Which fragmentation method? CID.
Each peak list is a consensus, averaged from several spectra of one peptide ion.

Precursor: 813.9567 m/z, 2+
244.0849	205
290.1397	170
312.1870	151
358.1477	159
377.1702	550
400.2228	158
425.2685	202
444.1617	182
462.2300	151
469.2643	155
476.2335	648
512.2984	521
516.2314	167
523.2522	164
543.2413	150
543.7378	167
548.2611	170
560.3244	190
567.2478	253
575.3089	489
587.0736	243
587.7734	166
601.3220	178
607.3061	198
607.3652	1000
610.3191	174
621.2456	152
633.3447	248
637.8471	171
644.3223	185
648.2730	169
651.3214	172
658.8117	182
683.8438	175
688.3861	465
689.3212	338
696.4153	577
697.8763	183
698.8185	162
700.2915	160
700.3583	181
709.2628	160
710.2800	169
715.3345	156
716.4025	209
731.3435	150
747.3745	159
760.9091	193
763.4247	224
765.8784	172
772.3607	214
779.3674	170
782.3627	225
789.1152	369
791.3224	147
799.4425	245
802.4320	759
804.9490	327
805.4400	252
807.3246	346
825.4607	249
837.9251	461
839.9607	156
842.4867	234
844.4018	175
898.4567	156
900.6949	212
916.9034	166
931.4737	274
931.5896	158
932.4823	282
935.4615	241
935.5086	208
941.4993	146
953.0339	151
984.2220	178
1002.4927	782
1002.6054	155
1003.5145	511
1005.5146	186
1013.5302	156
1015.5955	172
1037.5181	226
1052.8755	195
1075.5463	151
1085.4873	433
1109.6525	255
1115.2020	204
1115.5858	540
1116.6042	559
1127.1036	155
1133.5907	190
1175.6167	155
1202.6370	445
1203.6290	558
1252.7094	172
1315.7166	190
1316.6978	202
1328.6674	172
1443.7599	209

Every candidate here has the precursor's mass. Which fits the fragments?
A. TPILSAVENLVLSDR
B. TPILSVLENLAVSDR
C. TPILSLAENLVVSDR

Choice C (TPILSLAENLVVSDR). Matched b and y ions by option: 9 for A, 10 for B and 17 for C.

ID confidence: confident
What each peak is:
607.3652,b6-H2O
1002.4927,y9
802.4320,y7
476.2335,y4
696.4153,b7
1116.6042,y10+i
1203.6290,y11+i
377.1702,y3
1115.5858,y10
512.2984,b5
575.3089,y5
688.3861,y6
1202.6370,y11
804.9490,precursor-H2O(2+)
932.4823,y8+i
931.4737,y8
805.4400,precursor-NH3(2+)
825.4607,b8
763.4247,y14(2+)
425.2685,b4
1315.7166,y12
290.1397,y2
312.1870,b3